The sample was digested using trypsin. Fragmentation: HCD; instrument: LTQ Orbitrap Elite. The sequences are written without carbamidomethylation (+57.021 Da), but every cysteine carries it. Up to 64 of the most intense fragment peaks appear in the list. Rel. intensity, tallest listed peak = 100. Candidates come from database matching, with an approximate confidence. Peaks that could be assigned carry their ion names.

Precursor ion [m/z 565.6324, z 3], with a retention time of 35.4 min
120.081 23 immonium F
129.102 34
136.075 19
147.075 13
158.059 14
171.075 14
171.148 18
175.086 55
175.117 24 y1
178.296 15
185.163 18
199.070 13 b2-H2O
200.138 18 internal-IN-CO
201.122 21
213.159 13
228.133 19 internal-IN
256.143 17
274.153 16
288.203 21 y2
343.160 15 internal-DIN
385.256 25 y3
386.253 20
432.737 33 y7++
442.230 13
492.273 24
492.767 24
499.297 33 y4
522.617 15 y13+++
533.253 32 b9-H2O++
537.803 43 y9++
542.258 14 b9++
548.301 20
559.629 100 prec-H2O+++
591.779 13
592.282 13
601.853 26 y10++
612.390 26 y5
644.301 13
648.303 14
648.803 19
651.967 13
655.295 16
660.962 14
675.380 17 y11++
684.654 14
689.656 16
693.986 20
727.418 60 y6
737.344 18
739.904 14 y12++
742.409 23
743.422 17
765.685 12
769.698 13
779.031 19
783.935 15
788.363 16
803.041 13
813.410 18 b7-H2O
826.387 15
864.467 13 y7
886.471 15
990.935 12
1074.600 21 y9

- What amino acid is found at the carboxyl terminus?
  The residue is arginine (R).

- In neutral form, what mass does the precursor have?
  Applying (m/z − 1.00728) × 3 yields 1693.875 Da.

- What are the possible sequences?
  ESEFKPLHDINPLR (secure)